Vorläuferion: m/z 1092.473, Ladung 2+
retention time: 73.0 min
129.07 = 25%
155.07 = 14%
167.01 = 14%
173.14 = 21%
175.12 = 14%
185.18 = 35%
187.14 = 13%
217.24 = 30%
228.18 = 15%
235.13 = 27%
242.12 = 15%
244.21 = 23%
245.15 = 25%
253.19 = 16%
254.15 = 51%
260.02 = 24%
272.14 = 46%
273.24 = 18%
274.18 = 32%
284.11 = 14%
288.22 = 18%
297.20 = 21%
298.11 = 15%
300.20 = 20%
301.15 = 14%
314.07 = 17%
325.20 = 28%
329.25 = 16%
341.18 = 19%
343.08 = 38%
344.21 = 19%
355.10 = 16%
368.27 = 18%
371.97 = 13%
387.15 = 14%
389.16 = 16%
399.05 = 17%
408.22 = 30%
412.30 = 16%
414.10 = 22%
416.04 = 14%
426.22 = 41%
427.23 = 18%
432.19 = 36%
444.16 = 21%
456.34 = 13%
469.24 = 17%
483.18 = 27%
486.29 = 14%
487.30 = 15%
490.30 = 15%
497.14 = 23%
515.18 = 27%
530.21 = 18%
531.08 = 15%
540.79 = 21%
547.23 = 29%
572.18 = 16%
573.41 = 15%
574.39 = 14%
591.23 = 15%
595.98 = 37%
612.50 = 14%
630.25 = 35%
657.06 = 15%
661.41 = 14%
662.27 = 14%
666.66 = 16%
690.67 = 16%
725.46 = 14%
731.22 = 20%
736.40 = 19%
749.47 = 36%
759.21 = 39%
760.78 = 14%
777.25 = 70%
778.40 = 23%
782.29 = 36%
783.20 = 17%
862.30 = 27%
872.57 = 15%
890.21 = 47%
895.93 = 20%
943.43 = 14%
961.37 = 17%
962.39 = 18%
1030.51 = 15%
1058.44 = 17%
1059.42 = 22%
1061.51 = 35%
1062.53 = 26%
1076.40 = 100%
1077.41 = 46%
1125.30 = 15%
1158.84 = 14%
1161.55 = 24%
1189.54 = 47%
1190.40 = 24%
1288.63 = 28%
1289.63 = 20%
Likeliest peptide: MYHDDDLADLVFPSSATADT - 99%
Chemical formula: C94H138N22O36S
Matched intensity: 30%
Backbone bonds with an ion: 11 of 19
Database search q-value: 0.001
Taxon: Homo sapiens
Neutral mass: 2182.931 Da
Specificity: one end was not made by the enzyme
Order not shown by the fragments: M1-H3, P13-A18, D19-T20
Marked peaks: y2 at 235.13, y8 at 749.47, b3 at 432.19, b4 at 547.23, b5 at 662.27, b6 at 777.25, b7 at 890.21, b8 at 961.37, b9 at 1076.40, b10 at 1189.54, b11 at 1288.63, y4-H2O at 389.16, b3-H2O at 414.10, b6-H2O at 759.21, b8-H2O at 943.43, b9-H2O at 1058.44, a7 at 862.30, b6 13C at 778.40, b9 13C at 1077.41, b10 13C at 1190.40, b11 13C at 1289.63

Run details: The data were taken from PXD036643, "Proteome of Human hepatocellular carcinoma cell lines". Sample from Homo sapiens. The sample: run type: fraction series; strain: HCCLM3; material: cultured cells; health: hepatocellular carcinoma; medium: DMEM with 10% fetal bovine serum; extract: whole-cell lysate tryptic peptides, high-pH reversed-phase fractionated; fraction: 3. Protease for the digest: trypsin. The mass spectrometer used was Q Exactive HF, with HCD as the fragmentation method. Low-resolution MS/MS; allow 0.5 m/z on fragment masses.